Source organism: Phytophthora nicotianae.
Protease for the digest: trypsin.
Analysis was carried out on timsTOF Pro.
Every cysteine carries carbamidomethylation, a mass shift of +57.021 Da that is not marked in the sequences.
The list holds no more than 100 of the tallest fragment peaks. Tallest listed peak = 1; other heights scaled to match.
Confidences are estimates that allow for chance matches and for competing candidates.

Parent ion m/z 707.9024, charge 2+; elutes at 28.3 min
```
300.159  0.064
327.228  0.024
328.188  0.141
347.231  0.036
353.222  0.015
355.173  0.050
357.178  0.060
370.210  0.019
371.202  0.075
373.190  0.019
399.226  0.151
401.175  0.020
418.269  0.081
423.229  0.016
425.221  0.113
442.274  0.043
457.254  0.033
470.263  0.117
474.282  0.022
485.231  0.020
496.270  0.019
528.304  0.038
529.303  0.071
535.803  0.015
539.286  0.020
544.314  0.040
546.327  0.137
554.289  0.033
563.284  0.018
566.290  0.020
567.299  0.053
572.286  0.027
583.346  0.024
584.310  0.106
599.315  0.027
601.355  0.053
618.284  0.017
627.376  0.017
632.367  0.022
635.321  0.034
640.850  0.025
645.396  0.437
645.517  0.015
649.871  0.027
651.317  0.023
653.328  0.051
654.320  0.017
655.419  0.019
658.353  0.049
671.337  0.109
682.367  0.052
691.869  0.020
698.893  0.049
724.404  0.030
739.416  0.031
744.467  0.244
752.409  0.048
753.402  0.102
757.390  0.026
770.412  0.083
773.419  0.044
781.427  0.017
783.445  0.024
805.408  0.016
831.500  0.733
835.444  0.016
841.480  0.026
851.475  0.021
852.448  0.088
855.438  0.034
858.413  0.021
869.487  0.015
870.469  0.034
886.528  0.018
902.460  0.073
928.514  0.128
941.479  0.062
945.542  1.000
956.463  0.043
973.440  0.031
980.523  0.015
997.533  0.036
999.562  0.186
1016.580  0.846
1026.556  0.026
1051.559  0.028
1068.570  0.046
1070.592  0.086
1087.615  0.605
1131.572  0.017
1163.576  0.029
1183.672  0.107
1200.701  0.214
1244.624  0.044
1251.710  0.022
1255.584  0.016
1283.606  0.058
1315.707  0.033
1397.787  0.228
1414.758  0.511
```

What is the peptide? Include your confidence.
VDLAANSVVQASLK (99%)

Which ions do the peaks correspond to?
347.231 is y3, 418.269 is y4, 546.327 is y5, 645.396 is y6, 744.467 is y7, 831.500 is y8, 945.542 is y9, 1016.580 is y10, 1087.615 is y11, 544.314 is y11++, 1200.701 is y12, 328.188 is b3, 399.226 is b4, 470.263 is b5, 584.310 is b6, 671.337 is b7, 770.412 is b8, 869.487 is b9, 997.533 is b10, 1068.570 is b11, 529.303 is y5-NH3, 928.514 is y9-NH3, 999.562 is y10-NH3, 1070.592 is y11-NH3, 535.803 is y11-NH3++, 1183.672 is y12-NH3, 566.290 is b6-H2O, 653.328 is b7-H2O, 654.320 is b7-NH3, 851.475 is b9-H2O, 852.448 is b9-NH3, 1051.559 is b11-NH3, 841.480 is a9, 698.893 is precursor-H2O++, 300.159 is internal DLA, 370.210 is internal LAAN

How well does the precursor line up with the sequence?
Theoretical m/z 707.8986; mass error +5.3 ppm.

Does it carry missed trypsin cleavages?
Missed cleavages: none.

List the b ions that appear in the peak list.
b3, b4, b5, b6, b7, b8, b9, b10 and b11.

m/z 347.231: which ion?
Identity of m/z 347.231: y3 - the last 3 residues (SLK), charge 1+.